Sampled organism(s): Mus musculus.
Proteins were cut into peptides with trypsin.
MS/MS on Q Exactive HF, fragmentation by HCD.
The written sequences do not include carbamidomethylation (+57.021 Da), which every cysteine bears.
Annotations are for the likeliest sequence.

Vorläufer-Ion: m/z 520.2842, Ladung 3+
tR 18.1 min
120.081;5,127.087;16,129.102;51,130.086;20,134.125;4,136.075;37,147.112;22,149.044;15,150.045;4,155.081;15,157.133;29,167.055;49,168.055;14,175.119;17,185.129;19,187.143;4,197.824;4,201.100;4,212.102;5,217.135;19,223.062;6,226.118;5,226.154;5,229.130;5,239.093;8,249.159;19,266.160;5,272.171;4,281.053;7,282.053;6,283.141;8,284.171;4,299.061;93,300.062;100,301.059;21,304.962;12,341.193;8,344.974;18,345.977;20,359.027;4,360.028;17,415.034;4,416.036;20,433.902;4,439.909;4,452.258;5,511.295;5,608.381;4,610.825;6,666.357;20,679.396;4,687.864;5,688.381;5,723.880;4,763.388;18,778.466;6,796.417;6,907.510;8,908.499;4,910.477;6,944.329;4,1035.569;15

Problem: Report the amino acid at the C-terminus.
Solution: Lysine, K.

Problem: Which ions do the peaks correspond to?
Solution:
147.112	y1 +K
284.171	y2 +H
452.258	y4 +PA
679.396	y6 +AR
778.466	y7 +V
907.510	y8 +E
1035.569	y9 +Q
610.825	y11^2+ +GQ
687.864	y13^2+ +GP
185.129	b2 +LA
129.102	y1-H2O
130.086	y1-NH3
266.160	y2-H2O
157.133	a2

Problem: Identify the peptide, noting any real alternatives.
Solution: LAGPGQQEVARPAHK - 99%